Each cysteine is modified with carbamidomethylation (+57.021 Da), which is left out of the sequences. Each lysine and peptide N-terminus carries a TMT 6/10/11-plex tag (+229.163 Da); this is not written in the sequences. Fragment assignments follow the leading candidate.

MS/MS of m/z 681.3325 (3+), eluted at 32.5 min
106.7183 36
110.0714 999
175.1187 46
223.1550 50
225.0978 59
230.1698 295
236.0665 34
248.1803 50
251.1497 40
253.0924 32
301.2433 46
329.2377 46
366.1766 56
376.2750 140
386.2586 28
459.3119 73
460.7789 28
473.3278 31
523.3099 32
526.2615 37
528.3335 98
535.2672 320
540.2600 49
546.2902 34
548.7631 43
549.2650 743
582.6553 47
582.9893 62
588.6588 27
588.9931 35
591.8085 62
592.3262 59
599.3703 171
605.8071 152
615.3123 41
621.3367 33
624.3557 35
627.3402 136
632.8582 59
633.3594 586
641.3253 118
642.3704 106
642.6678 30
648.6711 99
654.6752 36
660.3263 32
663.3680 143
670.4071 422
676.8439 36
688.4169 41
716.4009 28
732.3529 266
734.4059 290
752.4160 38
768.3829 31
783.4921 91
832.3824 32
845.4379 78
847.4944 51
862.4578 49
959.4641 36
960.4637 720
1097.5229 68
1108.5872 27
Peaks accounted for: {"376.28": "y1 +K", "523.31": "y2 +M(+15.99)", "832.38": "y5 +AAS(+79.97)", "329.24": "b1 +V", "386.26": "b2 +G", "546.29": "b3 +C", "732.35": "b5 +AD", "845.44": "b6 +L", "960.46": "b7 +D", "1097.52": "b8 +H", "549.27": "b8(2+)", "605.81": "b9(2+) +I", "641.33": "b10(2+) +A", "676.84": "b11(2+) +A", "459.31": "y2-CH4SO", "592.33": "y3-H3PO4", "663.37": "y4-H3PO4", "734.41": "y5-H3PO4", "768.38": "y5-CH4SO", "847.49": "y6-H3PO4", "540.26": "b8-H2O(2+)", "301.24": "a1", "648.67": "precursor-H3PO4(3+)", "223.16": "internal-HI-CO", "225.10": "internal-DH-CO", "251.15": "internal-HI", "253.09": "internal-DH", "366.18": "internal-LDH", "110.07": "Imm-H", "230.17": "intact tag"}
Top hit: VGCADLDHIAAS(+79.97)M(+15.99)K (near certain, 99%)
Calculated mass: 2040.9779 Da; Error: -1.1 ppm; Explained intensity: 62%; Cleavages seen: 12 of 13; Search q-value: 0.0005; Protein: AKT1 substrate 1 (proline-rich) (akt1s1, E7EY34); Position in protein: 310-323; Precursor neutral mass: 2040.976 Da

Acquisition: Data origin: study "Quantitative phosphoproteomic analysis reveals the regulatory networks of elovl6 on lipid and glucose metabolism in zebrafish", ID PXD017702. The biological source of the sample is Danio rerio. The study asks how loss of the fatty acid elongase elovl6 rewires lipid and glucose metabolism in zebrafish liver. Livers of wild-type and elovl6 knockout fish (three fish pooled per sample, three samples per genotype) were analysed by transcriptomics, TMT proteomics and TMT phosphoproteomics. These runs are high-pH fractions of one TMT-labelled, phosphopeptide-enriched pool holding both genotypes. Recorded for this sample: material: liver; extract: IMAC phosphopeptide enrichment; tmt mix: wild type and elovl6 knockout livers. The sample was digested using trypsin. The instrument in this experiment was Q Exactive Plus; ions were fragmented by HCD.